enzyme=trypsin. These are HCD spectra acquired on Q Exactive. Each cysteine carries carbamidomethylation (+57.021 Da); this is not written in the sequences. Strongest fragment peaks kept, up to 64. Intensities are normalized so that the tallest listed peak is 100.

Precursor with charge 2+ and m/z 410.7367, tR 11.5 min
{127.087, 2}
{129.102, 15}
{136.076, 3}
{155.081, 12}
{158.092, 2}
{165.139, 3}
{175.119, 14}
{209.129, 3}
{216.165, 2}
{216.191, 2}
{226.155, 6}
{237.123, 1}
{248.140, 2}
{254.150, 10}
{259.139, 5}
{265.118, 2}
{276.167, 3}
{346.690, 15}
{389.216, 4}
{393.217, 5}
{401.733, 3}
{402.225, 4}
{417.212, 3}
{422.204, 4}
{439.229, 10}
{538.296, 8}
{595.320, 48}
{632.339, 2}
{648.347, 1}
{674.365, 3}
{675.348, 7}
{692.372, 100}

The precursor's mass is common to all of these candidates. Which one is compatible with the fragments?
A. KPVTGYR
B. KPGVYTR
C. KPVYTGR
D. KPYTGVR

It is B, KPGVYTR.

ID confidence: 99%
Marked peaks:
- 127.087: internal PG-CO
- 136.076: Imm-Y
- 155.081: internal PG
- 158.092: y1-NH3+
- 175.119: y1+
- 209.129: b2-NH3+
- 226.155: b2+
- 237.123: internal YT-CO
- 254.150: internal PGV
- 259.139: y2-NH3+
- 265.118: internal YT
- 276.167: y2+
- 346.690: y6++
- 401.733: prec-H2O++
- 402.225: prec-NH3++
- 417.212: internal PGVY
- 422.204: y3-NH3+
- 439.229: y3+
- 538.296: y4+
- 595.320: y5+
- 674.365: y6-H2O+
- 675.348: y6-NH3+
- 692.372: y6+